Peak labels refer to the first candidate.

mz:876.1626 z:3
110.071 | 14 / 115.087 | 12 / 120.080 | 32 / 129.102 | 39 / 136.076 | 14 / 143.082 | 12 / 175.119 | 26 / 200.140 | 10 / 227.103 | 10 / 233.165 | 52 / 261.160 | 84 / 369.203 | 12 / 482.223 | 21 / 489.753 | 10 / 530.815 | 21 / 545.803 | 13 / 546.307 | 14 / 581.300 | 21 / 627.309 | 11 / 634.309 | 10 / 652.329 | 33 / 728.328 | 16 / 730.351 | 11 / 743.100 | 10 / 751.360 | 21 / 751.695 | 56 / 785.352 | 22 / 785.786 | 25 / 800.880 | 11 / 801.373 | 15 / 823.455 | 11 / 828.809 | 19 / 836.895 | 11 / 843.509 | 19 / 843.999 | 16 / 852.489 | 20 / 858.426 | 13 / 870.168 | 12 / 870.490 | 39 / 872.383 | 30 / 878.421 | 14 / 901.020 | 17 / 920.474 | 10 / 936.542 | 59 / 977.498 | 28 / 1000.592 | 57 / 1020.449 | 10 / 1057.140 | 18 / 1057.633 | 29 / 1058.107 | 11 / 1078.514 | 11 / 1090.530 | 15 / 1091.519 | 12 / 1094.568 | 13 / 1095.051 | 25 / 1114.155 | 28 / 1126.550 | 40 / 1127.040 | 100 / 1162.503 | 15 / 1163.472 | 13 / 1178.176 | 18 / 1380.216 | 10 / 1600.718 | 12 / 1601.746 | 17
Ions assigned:
a2	115.09
imm F	120.08
b2	143.08
y1	175.12
b8-H2O++	369.20
y8++	530.82
b7	627.31
y21+++	785.79
y14++	843.51
p-H2O+++	870.17
p-NH3+++	870.49
y15++	901.02
y16++	936.54
y17++	1000.59
y18++	1057.14
y18++ 13C	1057.63
y19++	1114.16
y21++	1178.18
Likeliest peptide: AAEGANLKADVLGKLDVLEQFRLR (prob. 0.90)
Mods: none
Calculated monoisotopic mass: 2625.4602 Da
Share of listed intensity explained: 31%
Source protein: YicC family protein (Amuc_1488, B2UL37)
Location: 148-171
Order not shown by the fragments: G4-A5, V11-D16, V17-L23

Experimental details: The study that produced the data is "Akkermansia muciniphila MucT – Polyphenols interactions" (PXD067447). This sample is of Akkermansia muciniphila ATCC BAA-835 origin. The proteins had been digested by trypsin. MS instrument: Orbitrap Exploris 480 | fragmentation: HCD.